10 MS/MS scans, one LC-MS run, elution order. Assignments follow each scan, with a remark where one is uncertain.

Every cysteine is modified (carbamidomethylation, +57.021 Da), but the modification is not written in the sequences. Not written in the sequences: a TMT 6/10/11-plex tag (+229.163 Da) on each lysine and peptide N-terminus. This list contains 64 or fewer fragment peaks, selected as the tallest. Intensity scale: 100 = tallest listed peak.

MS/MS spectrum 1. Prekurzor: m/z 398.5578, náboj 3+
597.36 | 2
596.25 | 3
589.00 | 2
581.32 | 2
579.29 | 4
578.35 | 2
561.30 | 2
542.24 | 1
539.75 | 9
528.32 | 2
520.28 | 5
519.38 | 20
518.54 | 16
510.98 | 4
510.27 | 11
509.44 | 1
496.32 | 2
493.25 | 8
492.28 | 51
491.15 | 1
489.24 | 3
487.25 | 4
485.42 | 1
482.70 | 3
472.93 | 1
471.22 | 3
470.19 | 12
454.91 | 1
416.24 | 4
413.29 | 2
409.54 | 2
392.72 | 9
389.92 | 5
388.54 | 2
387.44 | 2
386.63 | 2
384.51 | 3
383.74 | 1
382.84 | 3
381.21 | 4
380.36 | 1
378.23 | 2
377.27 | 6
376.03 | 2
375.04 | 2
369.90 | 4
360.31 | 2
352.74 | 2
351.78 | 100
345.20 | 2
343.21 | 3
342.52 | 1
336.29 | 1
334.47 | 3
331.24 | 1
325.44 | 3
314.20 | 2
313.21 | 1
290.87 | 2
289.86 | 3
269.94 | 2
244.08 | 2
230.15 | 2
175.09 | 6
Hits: {"FDSQGVRR": 0.85}
Modifications: only the fixed ones
Explained intensity: 59%
Protein: CD55 molecule, decay accelerating factor for complement (Cd55, F7BP06)
Measured neutral mass: 1192.652 Da
Residues the ladder does not order: G5-R7
Ion assignments: 175.09 y1 | 314.20 y2-NH3 | 351.78 y6(2+) | 377.27 b1 | 378.23 b1+i | 392.72 prec-H2O(3+) | 470.19 y4-NH3 | 471.22 y4-NH3+i | 487.25 y4 | 492.28 b2 | 493.25 b2+i | 510.27 b7(2+) | 579.29 b3

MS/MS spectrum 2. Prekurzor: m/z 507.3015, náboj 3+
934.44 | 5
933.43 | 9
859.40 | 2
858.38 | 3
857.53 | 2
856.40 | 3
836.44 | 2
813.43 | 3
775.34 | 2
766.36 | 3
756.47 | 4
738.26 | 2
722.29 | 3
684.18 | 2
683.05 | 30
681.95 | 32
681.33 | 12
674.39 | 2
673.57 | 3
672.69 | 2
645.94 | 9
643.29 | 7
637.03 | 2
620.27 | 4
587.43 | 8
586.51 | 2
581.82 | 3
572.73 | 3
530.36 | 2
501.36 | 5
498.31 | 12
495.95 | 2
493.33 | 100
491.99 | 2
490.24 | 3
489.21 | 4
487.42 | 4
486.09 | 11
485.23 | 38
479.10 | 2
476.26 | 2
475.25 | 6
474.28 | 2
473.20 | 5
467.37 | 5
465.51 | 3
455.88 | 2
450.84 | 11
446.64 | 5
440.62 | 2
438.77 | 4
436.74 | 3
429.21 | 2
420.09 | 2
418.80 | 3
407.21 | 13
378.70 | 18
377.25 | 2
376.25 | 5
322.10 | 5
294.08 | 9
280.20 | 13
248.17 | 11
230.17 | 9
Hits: {"KPESEDK": 0.45, "KPSEDEK": 0.05}
More than one peptide fits the precursor and some of the fragments.
Measured neutral mass: 1518.883 Da
Ion assignments for the first candidate: 294.08 b1(2+) | 376.25 y1 | 407.21 b3(2+) | 418.80 y5(2+) | 450.84 b4(2+) | 467.37 y6(2+) | 587.43 b1 | 620.27 y3 | 813.43 b3 | 836.44 y5 | 933.43 y6 | 934.44 y6+i

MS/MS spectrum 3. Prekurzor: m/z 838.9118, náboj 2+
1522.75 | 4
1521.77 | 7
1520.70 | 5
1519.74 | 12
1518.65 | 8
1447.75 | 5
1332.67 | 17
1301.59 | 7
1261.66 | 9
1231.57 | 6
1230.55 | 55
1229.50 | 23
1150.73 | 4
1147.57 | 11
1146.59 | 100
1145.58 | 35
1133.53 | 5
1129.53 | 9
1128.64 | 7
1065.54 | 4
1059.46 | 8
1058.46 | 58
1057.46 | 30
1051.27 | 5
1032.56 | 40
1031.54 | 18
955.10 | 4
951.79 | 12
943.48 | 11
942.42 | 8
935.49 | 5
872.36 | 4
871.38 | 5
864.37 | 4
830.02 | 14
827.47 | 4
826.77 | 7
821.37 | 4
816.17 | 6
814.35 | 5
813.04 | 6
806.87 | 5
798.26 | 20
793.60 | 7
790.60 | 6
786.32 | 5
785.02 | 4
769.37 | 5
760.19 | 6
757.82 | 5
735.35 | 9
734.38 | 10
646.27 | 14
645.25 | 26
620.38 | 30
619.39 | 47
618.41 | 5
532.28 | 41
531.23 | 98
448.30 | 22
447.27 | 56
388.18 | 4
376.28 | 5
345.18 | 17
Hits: unassigned
Measured neutral mass: 1675.809 Da

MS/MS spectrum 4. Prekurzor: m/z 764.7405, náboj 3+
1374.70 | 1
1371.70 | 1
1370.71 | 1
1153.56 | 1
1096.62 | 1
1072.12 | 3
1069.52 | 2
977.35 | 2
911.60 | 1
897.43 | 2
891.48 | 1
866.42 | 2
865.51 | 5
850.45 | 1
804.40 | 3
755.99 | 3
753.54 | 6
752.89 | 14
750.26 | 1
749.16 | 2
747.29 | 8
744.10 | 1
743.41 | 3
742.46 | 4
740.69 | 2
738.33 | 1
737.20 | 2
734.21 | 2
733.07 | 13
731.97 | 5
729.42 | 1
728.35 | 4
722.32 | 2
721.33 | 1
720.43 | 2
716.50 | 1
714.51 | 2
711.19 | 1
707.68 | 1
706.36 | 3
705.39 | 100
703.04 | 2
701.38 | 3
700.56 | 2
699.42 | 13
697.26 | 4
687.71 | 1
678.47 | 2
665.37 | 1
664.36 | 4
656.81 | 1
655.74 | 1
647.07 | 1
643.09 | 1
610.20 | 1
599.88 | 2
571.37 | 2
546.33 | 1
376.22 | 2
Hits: not identified
Measured neutral mass: 2291.200 Da

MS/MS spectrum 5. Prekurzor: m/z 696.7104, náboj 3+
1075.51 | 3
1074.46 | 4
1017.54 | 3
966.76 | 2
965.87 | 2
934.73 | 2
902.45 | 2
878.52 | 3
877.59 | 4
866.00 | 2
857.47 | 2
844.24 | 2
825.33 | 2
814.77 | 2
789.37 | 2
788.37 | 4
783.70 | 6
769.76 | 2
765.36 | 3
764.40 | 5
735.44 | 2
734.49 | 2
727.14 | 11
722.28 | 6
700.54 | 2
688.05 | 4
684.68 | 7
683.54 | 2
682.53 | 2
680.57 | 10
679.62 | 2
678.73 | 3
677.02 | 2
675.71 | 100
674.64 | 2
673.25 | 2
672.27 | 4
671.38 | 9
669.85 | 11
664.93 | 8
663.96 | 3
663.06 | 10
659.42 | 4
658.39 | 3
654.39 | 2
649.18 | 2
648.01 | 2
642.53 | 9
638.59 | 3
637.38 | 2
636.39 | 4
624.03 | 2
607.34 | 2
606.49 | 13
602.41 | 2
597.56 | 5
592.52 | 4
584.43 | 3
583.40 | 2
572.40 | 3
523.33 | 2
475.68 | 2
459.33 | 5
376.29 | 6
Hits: {"EGSVGEQGTHLQLM[Oxidation]K": 0.85}
Modifications: oxidation on M14
Explained intensity: 22%
Protein: Antigen peptide transporter 1 (Tap1, P21958)
Measured neutral mass: 2087.109 Da
Residues the ladder does not order: E1-G5, Q7-T9
Ion assignments: 376.29 y1 | 523.33 y2 | 606.49 b10(2+) | 636.39 y3 | 637.38 y3+i | 659.42 b5 | 663.06 b11(2+) | 727.14 b12(2+) | 764.40 y4 | 765.36 y4+i | 788.37 b6 | 789.37 b6+i | 877.59 y5 | 1074.46 b9

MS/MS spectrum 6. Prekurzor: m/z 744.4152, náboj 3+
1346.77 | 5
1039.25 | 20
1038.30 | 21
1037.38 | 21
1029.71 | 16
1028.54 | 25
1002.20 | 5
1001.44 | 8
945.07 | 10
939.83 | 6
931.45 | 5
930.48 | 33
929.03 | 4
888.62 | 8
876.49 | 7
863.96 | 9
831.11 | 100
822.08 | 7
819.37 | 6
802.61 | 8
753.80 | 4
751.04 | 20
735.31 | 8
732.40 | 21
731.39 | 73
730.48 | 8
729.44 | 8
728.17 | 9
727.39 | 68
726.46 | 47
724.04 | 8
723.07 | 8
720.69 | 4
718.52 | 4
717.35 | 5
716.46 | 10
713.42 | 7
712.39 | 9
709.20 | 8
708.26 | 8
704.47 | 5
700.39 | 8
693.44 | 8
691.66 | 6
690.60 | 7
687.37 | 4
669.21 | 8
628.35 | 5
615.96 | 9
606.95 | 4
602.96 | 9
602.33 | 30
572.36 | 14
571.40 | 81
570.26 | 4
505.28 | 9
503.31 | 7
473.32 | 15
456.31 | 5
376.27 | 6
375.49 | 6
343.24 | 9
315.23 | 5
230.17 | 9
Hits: {"LLDGPSTDKDPEEK": 0.95}
Modifications: only the fixed ones
Explained intensity: 50%
Protein: Transcription elongation factor A protein 1 (Tcea1, P10711)
Measured neutral mass: 2230.224 Da
Residues the ladder does not order: S6-D8, P11-E12
Ion assignments: 315.23 a1 | 343.24 b1 | 376.27 y1 | 456.31 b2 | 505.28 y2 | 571.40 b3 | 572.36 b3+i | 602.33 y6(2+) | 628.35 b4 | 693.44 b9(2+) | 731.39 y4 | 732.40 y4+i | 751.04 b10(2+) | 753.80 y9(2+) | 802.61 y10(2+) | 822.08 y11-H2O(2+) | 831.11 y11(2+) | 863.96 b12(2+) | 888.62 y12(2+) | 945.07 y13(2+) | 1028.54 b8 | 1029.71 b8+i

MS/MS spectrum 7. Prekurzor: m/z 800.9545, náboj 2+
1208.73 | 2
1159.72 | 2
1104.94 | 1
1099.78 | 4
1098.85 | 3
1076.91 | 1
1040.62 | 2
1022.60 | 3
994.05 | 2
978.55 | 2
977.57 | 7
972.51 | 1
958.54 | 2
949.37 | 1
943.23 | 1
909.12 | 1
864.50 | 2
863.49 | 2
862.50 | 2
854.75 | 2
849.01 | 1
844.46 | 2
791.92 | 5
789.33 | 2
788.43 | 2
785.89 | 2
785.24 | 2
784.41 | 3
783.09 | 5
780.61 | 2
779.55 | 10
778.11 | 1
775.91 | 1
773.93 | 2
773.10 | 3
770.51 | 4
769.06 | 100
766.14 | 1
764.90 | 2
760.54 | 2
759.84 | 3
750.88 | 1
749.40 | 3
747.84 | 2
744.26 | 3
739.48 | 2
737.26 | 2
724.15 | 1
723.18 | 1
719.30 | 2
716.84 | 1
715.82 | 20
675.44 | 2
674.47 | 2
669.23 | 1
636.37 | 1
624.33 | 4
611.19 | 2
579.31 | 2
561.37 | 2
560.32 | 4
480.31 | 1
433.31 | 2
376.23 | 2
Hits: {"YSVGLLDM[Oxidation]TK": 0.90}
Modifications: oxidation on M8
Explained intensity: 11%
Measured neutral mass: 1599.894 Da
Residues the ladder does not order: S2-V3, G4-L5, L6-D7, M8-K10
Ion assignments: 624.33 y3 | 749.40 b5 | 791.92 prec-H2O(2+) | 977.57 b7 | 978.55 b7+i | 1022.60 y7 | 1208.73 y9

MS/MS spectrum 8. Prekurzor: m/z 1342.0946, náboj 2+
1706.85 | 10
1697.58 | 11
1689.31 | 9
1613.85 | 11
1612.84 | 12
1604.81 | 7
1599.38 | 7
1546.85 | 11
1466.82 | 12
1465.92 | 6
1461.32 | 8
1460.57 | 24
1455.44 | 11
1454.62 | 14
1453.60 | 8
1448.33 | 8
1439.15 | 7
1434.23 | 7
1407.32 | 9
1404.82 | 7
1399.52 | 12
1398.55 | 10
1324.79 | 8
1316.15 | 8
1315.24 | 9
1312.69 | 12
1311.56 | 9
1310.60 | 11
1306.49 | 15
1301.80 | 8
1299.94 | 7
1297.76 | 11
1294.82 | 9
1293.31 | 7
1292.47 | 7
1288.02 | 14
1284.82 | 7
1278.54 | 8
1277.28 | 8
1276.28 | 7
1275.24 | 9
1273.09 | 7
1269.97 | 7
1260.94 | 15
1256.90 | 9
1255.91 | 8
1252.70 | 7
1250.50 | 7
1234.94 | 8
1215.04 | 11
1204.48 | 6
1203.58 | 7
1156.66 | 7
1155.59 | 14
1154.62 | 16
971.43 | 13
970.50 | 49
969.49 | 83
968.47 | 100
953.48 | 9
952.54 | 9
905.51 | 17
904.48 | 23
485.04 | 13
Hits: unidentified
Measured neutral mass: 2682.175 Da

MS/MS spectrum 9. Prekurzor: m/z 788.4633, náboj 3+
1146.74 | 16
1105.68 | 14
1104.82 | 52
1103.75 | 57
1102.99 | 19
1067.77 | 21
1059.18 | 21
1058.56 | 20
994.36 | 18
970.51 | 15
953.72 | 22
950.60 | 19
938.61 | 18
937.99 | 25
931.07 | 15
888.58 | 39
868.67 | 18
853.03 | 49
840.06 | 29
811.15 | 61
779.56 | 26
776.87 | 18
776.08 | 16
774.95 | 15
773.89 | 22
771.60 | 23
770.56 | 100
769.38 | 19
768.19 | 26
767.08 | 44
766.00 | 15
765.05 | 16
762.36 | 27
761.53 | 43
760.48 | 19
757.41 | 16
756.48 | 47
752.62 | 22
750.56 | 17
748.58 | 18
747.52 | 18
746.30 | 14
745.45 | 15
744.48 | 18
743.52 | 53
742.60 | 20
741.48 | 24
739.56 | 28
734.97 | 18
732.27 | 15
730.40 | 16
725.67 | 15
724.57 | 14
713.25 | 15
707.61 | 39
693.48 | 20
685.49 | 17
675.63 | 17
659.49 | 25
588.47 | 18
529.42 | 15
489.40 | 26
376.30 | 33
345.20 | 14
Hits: none found
Measured neutral mass: 2362.368 Da

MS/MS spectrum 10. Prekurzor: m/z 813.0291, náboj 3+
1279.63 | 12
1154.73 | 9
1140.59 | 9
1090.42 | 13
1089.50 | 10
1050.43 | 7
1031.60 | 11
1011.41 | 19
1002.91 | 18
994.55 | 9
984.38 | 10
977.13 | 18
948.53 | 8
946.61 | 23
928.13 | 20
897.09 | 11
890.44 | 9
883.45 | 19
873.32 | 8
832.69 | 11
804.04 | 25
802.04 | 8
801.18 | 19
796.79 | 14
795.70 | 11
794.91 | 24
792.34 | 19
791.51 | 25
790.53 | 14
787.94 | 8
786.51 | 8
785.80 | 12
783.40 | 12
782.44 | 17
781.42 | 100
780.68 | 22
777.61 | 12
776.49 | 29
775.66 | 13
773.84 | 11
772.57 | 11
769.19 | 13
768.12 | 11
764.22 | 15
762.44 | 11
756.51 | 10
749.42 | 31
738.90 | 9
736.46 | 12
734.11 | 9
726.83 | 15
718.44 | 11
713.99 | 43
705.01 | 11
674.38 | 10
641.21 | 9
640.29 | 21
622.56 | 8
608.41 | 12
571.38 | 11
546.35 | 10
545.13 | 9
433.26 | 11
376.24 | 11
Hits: {"LEVFGDCDNFQDQGFM[Oxidation]NR": 0.90}
Modifications: oxidation on M16
Explained intensity: 22%
Protein: Gamma-crystallin N (Crygn, Q8VHL5)
Measured neutral mass: 2436.065 Da
Residues the ladder does not order: L1-V3, D8-N9, D12-Q13, F15-R18
Ion assignments: 571.38 b3 | 622.56 y5-H2O | 640.29 y5 | 641.21 y5+i | 705.01 b10-H2O(2+) | 713.99 b10(2+) | 718.44 b4 | 775.66 b5 | 883.45 y7 | 890.44 b6 | 928.13 b14(2+) | 1011.41 y8 | 1050.43 b7 | 1279.63 b9

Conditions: Sample organism: Mus musculus. Peptides were produced with trypsin as the protease. The fragmentation method was CID, and the measurements were made on Orbitrap Fusion Lumos. Fragment tolerance: 0.5 m/z.